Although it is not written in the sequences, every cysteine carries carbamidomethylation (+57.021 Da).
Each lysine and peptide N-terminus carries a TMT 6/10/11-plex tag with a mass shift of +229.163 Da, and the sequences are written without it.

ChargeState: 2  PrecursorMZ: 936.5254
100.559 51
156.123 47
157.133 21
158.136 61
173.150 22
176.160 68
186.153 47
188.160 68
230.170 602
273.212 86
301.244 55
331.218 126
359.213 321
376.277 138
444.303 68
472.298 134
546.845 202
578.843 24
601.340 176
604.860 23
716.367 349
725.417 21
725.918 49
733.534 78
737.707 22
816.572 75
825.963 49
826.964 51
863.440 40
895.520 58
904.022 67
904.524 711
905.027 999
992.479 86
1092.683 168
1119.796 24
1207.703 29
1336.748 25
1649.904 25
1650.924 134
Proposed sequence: ELEDFEM[+15.9949]KK [99%]
Mods: oxidation on M7; Mass error: +2.3 ppm; Explained intensity: 81%; Bond coverage: 8 of 8; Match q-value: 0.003; Protein: ATP-binding cassette sub-family F member 2 (Abcf2, Q99LE6); Location: 64-72; Organism: Mus musculus; Neutral mass: 1871.036 Da; Order taken from the database: none
Ion assignments: 230.170 -> tag ion; 331.218 -> a1; 359.213 -> b1; 376.277 -> y1; 444.303 -> a2; 472.298 -> b2; 546.845 -> y5-CH4SO++; 578.843 -> y5++; 601.340 -> b3; 716.367 -> b4; 733.534 -> y2; 816.572 -> y3-CH4SO; 863.440 -> b5; 904.524 -> precursor-CH4SO++; 905.027 -> precursor-CH4SO++ 13C; 992.479 -> b6; 1092.683 -> y5-CH4SO; 1207.703 -> y6-CH4SO; 1336.748 -> y7-CH4SO

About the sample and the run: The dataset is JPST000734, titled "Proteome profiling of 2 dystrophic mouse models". Sample organism: Mus musculus. Experimental condition: strain: C57BL/6 background; material: tibialis anterior muscle; health: mixed: healthy and Duchenne muscular dystrophy models; time: 80 weeks of age; multiplexed genotypes: wild type, mdx, mdx52 (3 mice each); fraction: IEF fraction 46. The digesting enzyme was trypsin. Instrument and fragmentation method: Q Exactive, HCD.